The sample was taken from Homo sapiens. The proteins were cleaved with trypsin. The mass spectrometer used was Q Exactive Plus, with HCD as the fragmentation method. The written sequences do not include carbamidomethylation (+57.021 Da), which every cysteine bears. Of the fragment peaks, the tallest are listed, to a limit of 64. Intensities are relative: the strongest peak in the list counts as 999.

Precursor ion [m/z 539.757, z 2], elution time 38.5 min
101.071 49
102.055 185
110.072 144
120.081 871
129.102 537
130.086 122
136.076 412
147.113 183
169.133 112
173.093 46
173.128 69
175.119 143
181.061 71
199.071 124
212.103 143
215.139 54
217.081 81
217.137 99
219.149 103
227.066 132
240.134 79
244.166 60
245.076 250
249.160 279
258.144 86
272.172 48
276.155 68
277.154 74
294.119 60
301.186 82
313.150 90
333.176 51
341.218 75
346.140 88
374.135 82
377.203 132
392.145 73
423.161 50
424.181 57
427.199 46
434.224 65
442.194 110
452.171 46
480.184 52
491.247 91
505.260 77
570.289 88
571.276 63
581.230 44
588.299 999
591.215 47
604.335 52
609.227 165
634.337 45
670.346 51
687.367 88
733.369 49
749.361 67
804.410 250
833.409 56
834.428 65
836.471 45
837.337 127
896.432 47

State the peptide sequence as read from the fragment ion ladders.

Charge 2+ and m/z 539.757 put the neutral mass of the precursor at 1077.499 Da.

y ions: C-terminus first, starting mass water plus a proton (19.018):
y1 147.113: +128.095 = K
y2 276.155: +129.042 = E
y3 377.203: +101.048 = T
y4 491.247: +114.044 = N
y5 588.299: +97.052 = P
y6 687.367: +99.068 = V
y7 834.428: +147.061 = F
MH+ exceeds the last y ion by 244.08, corresponding to possibly D + E, or M(+15.99) + P

b ladder, read from the N-terminal end, beginning with a proton (1.007):
b2 245.076: +244.069 = possibly D + E, or M(+15.99) + P
b3 392.145: +147.069 = F

Result: [gap 244.069]FVPNTEK, incomplete where a mass is shown.

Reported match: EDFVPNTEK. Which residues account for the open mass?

- ED: calculated 244.070, observed 244.069
Total: 1077.498 Da calculated, 1077.499 Da from the precursor.

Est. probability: 99%
Labelled peaks: 588.299 is y5 | 120.081 is imm F | 129.102 is y1-H2O | 245.076 is b2 | 102.055 is a1 | 147.113 is y1 | 212.103 is internal PN | 227.066 is b2-H2O | 377.203 is y3 | 130.086 is y1-NH3 | 442.194 is internal PNTE | 491.247 is y4 | 313.150 is internal PNT | 687.367 is y6 | 570.289 is y5-H2O | 258.144 is y2-H2O | 374.135 is b3-H2O | 217.081 is a2 | 392.145 is b3 | 276.155 is y2 | 834.428 is y7 | 571.276 is y5-NH3 | 670.346 is y6-NH3